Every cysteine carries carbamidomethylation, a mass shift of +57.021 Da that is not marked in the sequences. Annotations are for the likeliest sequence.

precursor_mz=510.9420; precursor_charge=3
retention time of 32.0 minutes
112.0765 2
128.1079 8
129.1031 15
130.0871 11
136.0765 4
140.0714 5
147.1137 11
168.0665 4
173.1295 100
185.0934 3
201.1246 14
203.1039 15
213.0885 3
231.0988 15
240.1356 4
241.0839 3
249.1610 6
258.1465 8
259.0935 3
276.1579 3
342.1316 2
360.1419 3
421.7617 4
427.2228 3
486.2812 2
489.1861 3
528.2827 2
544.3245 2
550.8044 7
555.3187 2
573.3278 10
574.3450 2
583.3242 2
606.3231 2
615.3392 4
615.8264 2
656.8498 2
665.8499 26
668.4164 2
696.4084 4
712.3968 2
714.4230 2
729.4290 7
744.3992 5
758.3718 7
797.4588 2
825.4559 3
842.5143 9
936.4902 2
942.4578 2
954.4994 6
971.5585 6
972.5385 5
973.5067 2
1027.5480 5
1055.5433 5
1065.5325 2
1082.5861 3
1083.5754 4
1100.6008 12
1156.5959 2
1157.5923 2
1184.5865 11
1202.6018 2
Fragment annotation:
y1-H2O	129.1031
y1-NH3	130.0871
y1	147.1137
a2	173.1295
PS internal	185.0934
b2	201.1246
TE-CO internal	203.1039
TE-H2O internal	213.0885
TE internal	231.0988
EE-H2O internal	241.0839
y2-H2O	258.1465
EE internal	259.0935
y2	276.1579
TEE-H2O internal	342.1316
TEE internal	360.1419
y7 2+	421.7617
PSLE internal	427.2228
y8 2+	486.2812
TEEE internal	489.1861
EEIR internal	528.2827
y9 2+	550.8044
y5-H2O	555.3187
y5	573.3278
y10-H2O 2+	606.3231
y11-H2O 2+	656.8498
y11 2+	665.8499
y6-NH3	712.3968
y6	729.4290
y7	842.5143
y8	971.5585
a9	1027.5480
b9	1055.5433
y9-H2O	1082.5861
y9-NH3	1083.5754
y9	1100.6008
Potential peptides:
1. TVTEEEIRPSLEK	firm, 99%
Error: +6.8 ppm
Intensity explained: 75%
Organism: Homo sapiens
Order taken from the database: T1-V2, T3-E4, S10-L11

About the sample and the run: organism=Homo sapiens. How were the ions fragmented? By HCD.